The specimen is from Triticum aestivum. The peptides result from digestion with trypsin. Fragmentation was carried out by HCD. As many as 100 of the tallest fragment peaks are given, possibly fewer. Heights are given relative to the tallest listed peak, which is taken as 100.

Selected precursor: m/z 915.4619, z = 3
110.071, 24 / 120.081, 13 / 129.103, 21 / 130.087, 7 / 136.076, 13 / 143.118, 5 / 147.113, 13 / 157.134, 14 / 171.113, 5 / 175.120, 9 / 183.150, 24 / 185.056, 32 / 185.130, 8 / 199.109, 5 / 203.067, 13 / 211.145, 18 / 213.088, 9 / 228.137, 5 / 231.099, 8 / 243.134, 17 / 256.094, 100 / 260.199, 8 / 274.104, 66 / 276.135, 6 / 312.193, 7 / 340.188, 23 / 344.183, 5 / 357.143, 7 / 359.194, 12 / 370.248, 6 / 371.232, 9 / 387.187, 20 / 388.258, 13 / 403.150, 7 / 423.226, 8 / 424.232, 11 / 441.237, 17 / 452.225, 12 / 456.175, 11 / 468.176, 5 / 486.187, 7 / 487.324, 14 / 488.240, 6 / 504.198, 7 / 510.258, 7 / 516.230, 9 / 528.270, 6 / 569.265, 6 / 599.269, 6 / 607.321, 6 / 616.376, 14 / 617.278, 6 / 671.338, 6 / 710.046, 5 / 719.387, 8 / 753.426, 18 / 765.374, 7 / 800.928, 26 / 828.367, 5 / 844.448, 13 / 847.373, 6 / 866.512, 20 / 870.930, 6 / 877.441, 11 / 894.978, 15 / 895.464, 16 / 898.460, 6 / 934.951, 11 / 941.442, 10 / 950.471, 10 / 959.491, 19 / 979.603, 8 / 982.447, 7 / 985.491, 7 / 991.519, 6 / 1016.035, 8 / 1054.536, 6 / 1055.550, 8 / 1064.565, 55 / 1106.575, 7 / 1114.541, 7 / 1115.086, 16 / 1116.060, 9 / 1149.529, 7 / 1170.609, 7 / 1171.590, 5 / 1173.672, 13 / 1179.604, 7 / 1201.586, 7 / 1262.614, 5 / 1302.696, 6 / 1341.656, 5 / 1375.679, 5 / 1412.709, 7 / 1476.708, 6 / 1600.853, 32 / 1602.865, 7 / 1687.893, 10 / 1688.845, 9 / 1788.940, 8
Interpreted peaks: 147.11 is y1 +K, 260.20 is y2 +I, 388.26 is y3 +Q, 487.32 is y4 +V, 616.38 is y5 +E, 753.43 is y6 +H, 866.51 is y7 +L, 979.60 is y8 +I, 1173.67 is y10 +GH, 1302.70 is y11 +E, 1600.85 is y14 +PNS, 800.93 is y14²⁺, 1687.89 is y15 +S, 844.45 is y15²⁺, 1788.94 is y16 +T, 894.98 is y16²⁺, 959.49 is y17²⁺ +E, 1016.04 is y18²⁺ +L, 1064.57 is y19²⁺ +P, 1115.09 is y20²⁺ +T, 1179.60 is y21²⁺ +E, 203.07 is b2 +DS, 274.10 is b3 +A, 387.19 is b4 +I, 516.23 is b5 +E, 617.28 is b6 +T, 129.10 is y1-H2O, 130.09 is y1-NH3, 370.25 is y3-H2O, 371.23 is y3-NH3, 950.47 is y17-H2O²⁺, 1055.55 is y19-H2O²⁺, 1106.58 is y20-NH3²⁺, 1170.61 is y21-H2O²⁺, 185.06 is b2-H2O, 256.09 is b3-H2O, 599.27 is b6-H2O, 359.19 is a4, 488.24 is a5, 157.13 is int(AI-CO), 171.11 is int(TP-CO), 183.15 is int(PL-CO), 185.13 is int(AI), 199.11 is int(TP), 211.15 is int(PL), 213.09 is int(ET-H2O), 228.14 is int(VQ), 231.10 is int(ET), 243.13 is int(IE), 312.19 is int(TPL), 340.19 is int(PLE), 344.18 is int(IET), 441.24 is int(IETP), 528.27 is int(PLETS), 110.07 is H immonium
Call: DSAIETPLETSPNSEGHILHEVQIK - 99%
Modified residues: none | Mass error: -0.9 ppm | Bonds covered: 20 of 24 | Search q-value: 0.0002 | Precursor neutral mass: 2743.364 Da | Stretches of unproven order: D1-S2, P12-S14, G16-H17